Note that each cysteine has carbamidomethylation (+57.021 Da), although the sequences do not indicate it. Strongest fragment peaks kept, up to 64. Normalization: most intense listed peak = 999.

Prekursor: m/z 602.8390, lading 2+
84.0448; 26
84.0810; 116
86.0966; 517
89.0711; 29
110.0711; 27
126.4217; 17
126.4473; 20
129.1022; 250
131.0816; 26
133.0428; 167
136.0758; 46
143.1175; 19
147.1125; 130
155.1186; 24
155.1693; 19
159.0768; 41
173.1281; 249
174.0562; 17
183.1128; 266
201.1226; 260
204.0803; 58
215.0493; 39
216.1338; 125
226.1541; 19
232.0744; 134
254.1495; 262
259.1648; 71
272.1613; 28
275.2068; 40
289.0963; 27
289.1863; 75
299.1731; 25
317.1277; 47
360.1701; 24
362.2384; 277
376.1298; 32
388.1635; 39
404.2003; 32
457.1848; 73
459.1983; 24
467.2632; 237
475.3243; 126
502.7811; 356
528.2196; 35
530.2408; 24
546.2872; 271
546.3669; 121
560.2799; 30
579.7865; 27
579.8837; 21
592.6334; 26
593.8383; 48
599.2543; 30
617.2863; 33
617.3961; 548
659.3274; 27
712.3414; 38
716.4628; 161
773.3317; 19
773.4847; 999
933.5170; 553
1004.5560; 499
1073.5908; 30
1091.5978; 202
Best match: LSACGVAAISKK [almost certain, 99%]
PTMs: only the fixed ones | Formula: C51H93N15O16S | Calculated monoisotopic mass: 1203.6645 Da | Precursor mass error: -0.9 ppm | Matched intensity: 86% | Cleavages seen: 11 of 11 | Taxon: Sordaria macrospora | Order not shown by the fragments: none
Interpreted peaks: 147.1125 is y(1), 275.2068 is y(2), 362.2384 is y(3), 475.3243 is y(4), 546.3669 is y(5), 617.3961 is y(6), 716.4628 is y(7), 773.4847 is y(8), 933.5170 is y(9), 467.2632 is y(9)²⁺, 1004.5560 is y(10), 502.7811 is y(10)²⁺, 1091.5978 is y(11), 201.1226 is b(2), 272.1613 is b(3), 129.1022 is y(1)-H2O, 1073.5908 is y(11)-H2O, 183.1128 is b(2)-H2O, 254.1495 is b(3)-H2O, 712.3414 is b(8)-H2O, 173.1281 is a(2), 593.8383 is precursor-H2O²⁺, 131.0816 is int(SA-CO), 159.0768 is int(SA), 204.0803 is int(AC-CO), 216.1338 is int(SK), 232.0744 is int(AC), 289.0963 is int(ACG), 299.1731 is int(GVAA), 317.1277 is int(CGV), 376.1298 is int(SACG), 388.1635 is int(ACGV), 84.0810 is imm. K-NH3, 86.0966 is imm. L/I, 133.0428 is imm. C(cam)

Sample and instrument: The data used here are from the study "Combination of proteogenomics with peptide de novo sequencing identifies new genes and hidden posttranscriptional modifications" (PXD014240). The specimen is from Sordaria macrospora. Experimental condition: strain: R19027 (wild type); genotype: wild type; genome: PRJNA391581; material: mycelium; time: 7 days; medium: BMM liquid medium; method: trypsin digestion, pH 8. Enzymatic digestion was performed using trypsin.